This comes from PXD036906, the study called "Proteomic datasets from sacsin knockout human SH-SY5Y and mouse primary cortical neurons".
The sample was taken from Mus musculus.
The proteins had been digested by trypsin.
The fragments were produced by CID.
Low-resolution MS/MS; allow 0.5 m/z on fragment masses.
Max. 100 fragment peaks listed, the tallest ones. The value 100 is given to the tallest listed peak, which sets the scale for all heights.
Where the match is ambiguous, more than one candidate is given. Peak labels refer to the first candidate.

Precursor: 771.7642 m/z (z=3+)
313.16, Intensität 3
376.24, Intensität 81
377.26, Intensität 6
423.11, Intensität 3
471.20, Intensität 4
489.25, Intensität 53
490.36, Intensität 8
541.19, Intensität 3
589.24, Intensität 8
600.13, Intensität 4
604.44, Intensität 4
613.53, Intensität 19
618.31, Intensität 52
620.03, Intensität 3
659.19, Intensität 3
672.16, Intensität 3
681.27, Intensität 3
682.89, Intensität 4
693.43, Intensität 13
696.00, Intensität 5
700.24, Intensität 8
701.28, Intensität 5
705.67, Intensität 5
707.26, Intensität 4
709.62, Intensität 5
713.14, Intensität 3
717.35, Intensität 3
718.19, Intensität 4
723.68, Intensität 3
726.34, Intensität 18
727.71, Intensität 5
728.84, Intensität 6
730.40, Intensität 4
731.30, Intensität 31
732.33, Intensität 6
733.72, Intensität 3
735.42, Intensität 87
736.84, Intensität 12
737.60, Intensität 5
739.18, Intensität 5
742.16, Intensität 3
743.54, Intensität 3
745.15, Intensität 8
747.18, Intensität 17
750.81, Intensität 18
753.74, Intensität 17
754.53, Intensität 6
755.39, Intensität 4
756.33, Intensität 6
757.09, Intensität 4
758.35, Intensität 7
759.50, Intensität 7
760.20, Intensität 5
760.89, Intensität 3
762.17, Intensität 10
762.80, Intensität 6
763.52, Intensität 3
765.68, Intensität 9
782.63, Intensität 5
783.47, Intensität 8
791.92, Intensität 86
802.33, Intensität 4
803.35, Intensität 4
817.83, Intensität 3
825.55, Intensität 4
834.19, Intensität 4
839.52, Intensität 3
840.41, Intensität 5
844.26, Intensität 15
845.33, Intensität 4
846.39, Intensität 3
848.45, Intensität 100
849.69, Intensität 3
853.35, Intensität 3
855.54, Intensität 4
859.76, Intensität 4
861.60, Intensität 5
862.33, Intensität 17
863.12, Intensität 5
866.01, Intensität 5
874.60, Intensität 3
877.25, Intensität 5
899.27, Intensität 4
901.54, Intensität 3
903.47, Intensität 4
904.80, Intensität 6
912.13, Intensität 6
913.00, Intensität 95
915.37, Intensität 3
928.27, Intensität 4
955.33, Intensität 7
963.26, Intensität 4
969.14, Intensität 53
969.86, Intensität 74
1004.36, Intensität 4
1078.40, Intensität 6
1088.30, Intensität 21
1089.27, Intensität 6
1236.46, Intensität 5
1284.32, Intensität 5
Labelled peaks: 376.24 (y1), 489.25 (y2), 618.31 (y3), 731.30 (y4), 613.53 (y9^2+), 589.24 (b3), 747.18 (b5), 862.33 (b6), 1088.30 (b8), 700.24 (b11^2+), 735.42 (b12^2+), 791.92 (b13^2+), 848.45 (b14^2+), 913.00 (b15^2+), 969.86 (b16^2+), 726.34 (y11^2+ or b12-18^2+), 844.26 (y5 or b6-18), 765.68 (parent-18^3+), 377.26 (y1 M+1), 490.36 (y2 M+1), 732.33 (y4 M+1), 1089.27 (b8 M+1)
Peptide: [TMT6plex]-MDISADPEPVNALLEIK[TMT6plex]
Reliability: firm
Chemical formula: C97[13C]8H175N21[15N]2O32S
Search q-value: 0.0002
Organism: Mus musculus